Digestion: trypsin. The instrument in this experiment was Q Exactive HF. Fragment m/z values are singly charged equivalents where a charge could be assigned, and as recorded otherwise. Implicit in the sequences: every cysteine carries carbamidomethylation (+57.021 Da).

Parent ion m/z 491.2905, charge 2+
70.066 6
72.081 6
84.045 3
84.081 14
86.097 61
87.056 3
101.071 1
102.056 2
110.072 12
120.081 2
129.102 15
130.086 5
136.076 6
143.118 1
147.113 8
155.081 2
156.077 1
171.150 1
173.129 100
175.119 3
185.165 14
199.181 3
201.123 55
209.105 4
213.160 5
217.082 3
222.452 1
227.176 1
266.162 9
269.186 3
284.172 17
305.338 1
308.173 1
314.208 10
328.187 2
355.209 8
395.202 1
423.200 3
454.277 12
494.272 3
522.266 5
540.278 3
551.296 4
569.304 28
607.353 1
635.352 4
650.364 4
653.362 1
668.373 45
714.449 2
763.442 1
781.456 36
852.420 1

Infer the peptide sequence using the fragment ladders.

The neutral mass of the precursor (m/z 491.2905, 2+) is 980.566 Da.

The y series goes from the C-terminus, and its starting value is water plus a proton (19.018):
y1 147.113: +128.095 = K
y2 284.172: +137.059 = H
y3 355.209: +71.037 = A
y4 454.277: +99.068 = V
y5 569.304: +115.027 = D
y6 668.373: +99.069 = V
y7 781.456: +113.083 = L/I
From the end of the y ladder to the whole peptide (MH+): 200.12 = a gap, perhaps L/I + S, or T + V

Beginning at a proton (1.007), read the b ions from the N-terminus:
b2 201.123: +200.116 = a gap, perhaps L/I + S, or T + V
b3 314.208: +113.085 = L/I

Together the steps give [200.116 Da]LVDVAHK, with each open stretch written as its mass. L stands for leucine or isoleucine, which have the same mass.

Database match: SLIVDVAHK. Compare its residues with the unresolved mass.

- SL: calculated 200.116, observed 200.116
Whole peptide: calculated 980.565 Da, measured 980.566.

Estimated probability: 0.99
Assignments:
72.081,imm V
84.081,imm K-NH3
86.097,imm L/I
110.072,imm H
129.102,y1-H2O
130.086,y1-NH3
147.113,y1
173.129,a2
185.165,internal IV-CO
199.181,internal LI-CO
201.123,b2
209.105,internal AH
213.160,internal IV
227.176,internal LI
266.162,y2-H2O
284.172,y2
308.173,internal VAH
314.208,b3
328.187,internal IVD
355.209,y3
423.200,internal DVAH
454.277,y4
551.296,y5-H2O
569.304,y5
650.364,y6-H2O
668.373,y6
763.442,y7-H2O
781.456,y7